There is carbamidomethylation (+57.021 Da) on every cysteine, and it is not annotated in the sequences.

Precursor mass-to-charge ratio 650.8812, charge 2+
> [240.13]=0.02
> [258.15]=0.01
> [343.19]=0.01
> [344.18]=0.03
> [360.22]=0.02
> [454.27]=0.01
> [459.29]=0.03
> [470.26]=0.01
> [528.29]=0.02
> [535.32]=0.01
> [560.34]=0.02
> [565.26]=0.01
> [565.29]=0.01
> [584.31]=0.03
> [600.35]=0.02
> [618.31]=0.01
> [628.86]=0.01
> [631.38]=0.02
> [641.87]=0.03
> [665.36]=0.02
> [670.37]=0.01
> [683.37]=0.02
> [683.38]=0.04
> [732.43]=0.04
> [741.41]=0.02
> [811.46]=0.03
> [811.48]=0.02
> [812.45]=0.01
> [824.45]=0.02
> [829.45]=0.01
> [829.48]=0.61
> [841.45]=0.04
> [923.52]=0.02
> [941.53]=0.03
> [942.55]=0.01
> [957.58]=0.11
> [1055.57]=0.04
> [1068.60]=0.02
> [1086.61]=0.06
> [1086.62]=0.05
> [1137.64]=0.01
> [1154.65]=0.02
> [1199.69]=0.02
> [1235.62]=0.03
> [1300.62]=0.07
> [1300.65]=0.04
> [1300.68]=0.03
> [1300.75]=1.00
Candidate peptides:
1. TLEKPTATVNVK (prob. 99%)
Modified residues: none; Molecular formula: C57H101N15O19; Monoisotopic mass: 1299.7398 Da; Explained intensity: 84%; Bonds covered: 11 of 11; Taxon: Chryseobacterium nematophagum; Precursor neutral mass: 1299.748 Da; Residues whose order the peaks leave open: none
Interpreted peaks: 360.22 y(3) | 459.29 y(4) | 560.34 y(5) | 631.38 y(6) | 732.43 y(7) | 829.48 y(8) | 957.58 y(9) | 1086.61 y(10) | 1199.69 y(11) | 600.35 y(11)^2 | 344.18 b(3) | 670.37 b(6) | 741.41 b(7) | 941.53 b(9) | 1055.57 b(10) | 528.29 b(10)^2 | 1154.65 b(11) | 343.19 y(3)-NH3 | 811.46 y(8)-H2O | 812.45 y(8)-NH3 | 1068.60 y(10)-H2O | 454.27 b(4)-H2O | 824.45 b(8)-H2O | 923.52 b(9)-H2O | 641.87 p-H2O^2 | 1300.75 p | 240.13 internal-EK-H2O | 258.15 internal-EK | 470.26 internal-PTATV | 584.31 internal-PTATVN

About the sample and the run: The sample analysed here came from Chryseobacterium nematophagum. Sample conditions: material: culture supernatant (secreted proteins); time: overnight culture; extract: TCA precipitation. Proteolysis: trypsin. The experiment used timsTOF HT as its mass spectrometer.